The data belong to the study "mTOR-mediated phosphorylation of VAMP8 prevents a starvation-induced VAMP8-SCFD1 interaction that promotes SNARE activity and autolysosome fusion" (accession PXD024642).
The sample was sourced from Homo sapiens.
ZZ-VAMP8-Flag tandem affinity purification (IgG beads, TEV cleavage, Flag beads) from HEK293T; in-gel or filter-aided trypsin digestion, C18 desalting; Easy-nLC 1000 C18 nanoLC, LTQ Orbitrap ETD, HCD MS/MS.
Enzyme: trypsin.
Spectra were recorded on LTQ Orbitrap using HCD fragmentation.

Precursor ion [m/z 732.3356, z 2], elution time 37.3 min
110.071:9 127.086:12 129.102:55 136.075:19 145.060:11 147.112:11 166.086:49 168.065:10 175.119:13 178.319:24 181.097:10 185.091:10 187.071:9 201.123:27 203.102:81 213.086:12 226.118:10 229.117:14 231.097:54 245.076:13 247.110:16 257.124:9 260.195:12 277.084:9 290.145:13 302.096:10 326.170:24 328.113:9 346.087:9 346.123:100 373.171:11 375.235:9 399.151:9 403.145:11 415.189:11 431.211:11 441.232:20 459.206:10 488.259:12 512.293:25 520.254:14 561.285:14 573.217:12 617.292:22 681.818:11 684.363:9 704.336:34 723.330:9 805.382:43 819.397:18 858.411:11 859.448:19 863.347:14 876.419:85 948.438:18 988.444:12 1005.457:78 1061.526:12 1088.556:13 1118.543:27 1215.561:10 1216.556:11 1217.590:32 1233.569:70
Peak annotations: 147.11 y1, 488.26 y3, 704.34 y5, 805.38 y6, 876.42 y7, 1005.46 y8, 1118.54 y9, 1233.57 y10, 617.29 y10²⁺, 231.10 b2, 346.12 b3, 459.21 b4, 129.10 y1-H2O, 858.41 y7-H2O, 1215.56 y10-H2O, 213.09 b2-H2O, 328.11 b3-H2O, 203.10 a2, 431.21 a4, 723.33 prec-H2O²⁺, 201.12 internal DL-CO, 229.12 internal DL, 245.08 internal ED, 110.07 imm. H, 1216.56 y10-H2O M+1
Sequence: TEDLEATSEH[Carbamidomethyl]FK
Assignment confidence: 70%
Observed mass: 1462.657 Da